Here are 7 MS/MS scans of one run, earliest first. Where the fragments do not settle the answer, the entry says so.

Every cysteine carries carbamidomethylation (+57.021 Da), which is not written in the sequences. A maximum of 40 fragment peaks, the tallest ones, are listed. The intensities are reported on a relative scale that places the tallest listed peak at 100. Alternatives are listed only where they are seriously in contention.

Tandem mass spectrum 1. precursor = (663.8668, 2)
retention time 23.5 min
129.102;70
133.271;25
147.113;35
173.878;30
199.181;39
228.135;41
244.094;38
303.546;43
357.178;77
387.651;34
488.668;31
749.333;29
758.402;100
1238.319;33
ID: INEIVPALNSEK (0.90)
Molecular formula: C58H99N15O20
Mass error: -0.0 ppm
Organism: Anncaliia algerae
Measured neutral mass: 1325.719 Da
Fragment annotation: 758.402 y7, 357.178 b3, 129.102 y1-H2O, 228.135 b2, 244.094 int(NE), 147.113 y1

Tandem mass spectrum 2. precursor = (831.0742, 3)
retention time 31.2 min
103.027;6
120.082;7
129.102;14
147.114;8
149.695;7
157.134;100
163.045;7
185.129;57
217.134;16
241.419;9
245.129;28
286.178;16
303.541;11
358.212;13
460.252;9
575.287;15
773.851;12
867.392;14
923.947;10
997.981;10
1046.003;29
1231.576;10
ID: ALTDPFLSTWQGKEENVDNAQK (0.90)
Molecular formula: C109H167N29O38
Mass error: -0.8 ppm
Organism: Anncaliia algerae
Measured neutral mass: 2490.201 Da
Fragment annotation: 157.134 a2, 185.129 b2, 1046.003 y18++, 245.129 int(PF), 217.134 int(PF-CO), 286.178 b3, 575.287 y5, 129.102 y1-H2O, 867.392 y15++, 358.212 int(PFL), 923.947 y16++, 1231.576 y11, 460.252 y4, 147.114 y1, 120.082 imm F

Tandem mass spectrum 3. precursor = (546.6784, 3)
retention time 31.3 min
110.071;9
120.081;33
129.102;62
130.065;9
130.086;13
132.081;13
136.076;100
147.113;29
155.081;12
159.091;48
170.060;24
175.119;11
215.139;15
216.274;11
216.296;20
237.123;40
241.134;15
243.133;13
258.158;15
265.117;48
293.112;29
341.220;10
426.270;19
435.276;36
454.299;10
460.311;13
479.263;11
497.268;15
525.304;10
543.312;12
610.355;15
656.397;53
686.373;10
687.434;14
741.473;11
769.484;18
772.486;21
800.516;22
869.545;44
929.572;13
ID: KATIELIPGTGALILK (0.90)
Molecular formula: C76H136N18O21
Mass error: +0.4 ppm
Organism: Anncaliia algerae
Measured neutral mass: 1637.013 Da
Fragment annotation: 129.102 y1-H2O, 656.397 b6, 869.545 y9, 435.276 y9++, 147.113 y1, 772.486 y8, 426.270 y9-H2O++, 769.484 b7, 497.268 int(PGTGAL), 130.086 y1-NH3, 543.312 b5, 525.304 b5-H2O

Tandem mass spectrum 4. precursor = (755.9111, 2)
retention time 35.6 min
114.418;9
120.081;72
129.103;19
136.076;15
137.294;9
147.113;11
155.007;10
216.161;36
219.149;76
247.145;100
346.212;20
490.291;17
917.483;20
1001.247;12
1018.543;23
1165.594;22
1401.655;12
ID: VFVFTGADAIETLK (0.90)
Molecular formula: C71H111N15O21
Mass error: -0.2 ppm
Organism: Anncaliia algerae
Measured neutral mass: 1509.808 Da
Fragment annotation: 247.145 b2, 219.149 a2, 120.081 imm F, 1018.543 y10, 917.483 y9, 346.212 b3, 129.103 y1-H2O, 490.291 y4, 147.113 y1

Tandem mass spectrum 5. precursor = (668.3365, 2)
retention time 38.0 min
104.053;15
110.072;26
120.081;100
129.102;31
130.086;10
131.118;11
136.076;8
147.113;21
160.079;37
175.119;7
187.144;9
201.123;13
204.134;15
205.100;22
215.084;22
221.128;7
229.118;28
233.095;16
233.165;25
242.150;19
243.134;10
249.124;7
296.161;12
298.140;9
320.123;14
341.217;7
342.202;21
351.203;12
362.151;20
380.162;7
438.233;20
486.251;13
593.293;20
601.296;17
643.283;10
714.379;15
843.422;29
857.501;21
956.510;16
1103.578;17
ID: MTFIELYSGFK (0.99)
Molecular formula: C64H94N12O17S
Mass error: +0.3 ppm
Organism: Anncaliia algerae
Measured neutral mass: 1334.658 Da
Fragment annotation: 120.081 imm F, 129.102 y1-H2O, 843.422 y7, 215.084 b2-H2O, 205.100 a2, 147.113 y1, 438.233 y4, 362.151 b3-H2O, 1103.578 y9, 601.296 y5, 956.510 y8, 233.095 b2, 104.053 imm M, 714.379 y6, 351.203 y3, 243.134 int(IE), 130.086 y1-NH3, 136.076 imm Y, 221.128 int(TF-CO), 380.162 b3, 249.124 int(TF)

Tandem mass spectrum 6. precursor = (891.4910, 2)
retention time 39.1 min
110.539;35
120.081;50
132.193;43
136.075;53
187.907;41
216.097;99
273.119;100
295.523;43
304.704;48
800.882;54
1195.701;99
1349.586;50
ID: NTGLSNPLNLIQQLEK (0.60)
Measured neutral mass: 1780.967 Da
Fragment annotation: 273.119 b3, 1195.701 y10, 216.097 b2

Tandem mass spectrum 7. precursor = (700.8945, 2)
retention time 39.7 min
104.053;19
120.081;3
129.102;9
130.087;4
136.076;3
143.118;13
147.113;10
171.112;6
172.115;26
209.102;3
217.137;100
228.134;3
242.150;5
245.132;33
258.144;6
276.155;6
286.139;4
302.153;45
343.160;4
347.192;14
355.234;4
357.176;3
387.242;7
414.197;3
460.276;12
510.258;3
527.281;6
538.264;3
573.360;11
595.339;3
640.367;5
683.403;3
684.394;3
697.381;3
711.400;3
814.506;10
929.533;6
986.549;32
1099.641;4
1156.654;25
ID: MLGLGDLQLLAEK (0.99)
Molecular formula: C62H109N15O19S
Mass error: -0.0 ppm
Organism: Anncaliia algerae
Measured neutral mass: 1399.774 Da
Fragment annotation: 217.137 a2, 302.153 b3, 245.132 b2, 986.549 y9, 1156.654 y11, 104.053 imm M, 347.192 y3, 143.118 int(LG-CO), 460.276 y4, 573.360 y5, 814.506 y7, 147.113 y1, 129.102 y1-H2O, 258.144 y2-H2O, 276.155 y2, 171.112 int(LG), 929.533 y8, 242.150 int(LQ), 1099.641 y10, 130.087 y1-NH3, 286.139 int(LGD), 343.160 int(GLGD), 355.234 int(LQL), 684.394 y6-NH3, 228.134 int(GLG), 357.176 int(DLQ), 683.403 y6-H2O, 414.197 int(GDLQ)

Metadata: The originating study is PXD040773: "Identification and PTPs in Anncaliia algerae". The sample was obtained from Anncaliia algerae. The sample: material: purified polar tubes from germinated spores; extract: sequential extract: 2.5% SDS, then 2.5% SDS with 100 mM DTT. The protease here was trypsin. Mass spectrometer Q Exactive HF, fragmentation HCD.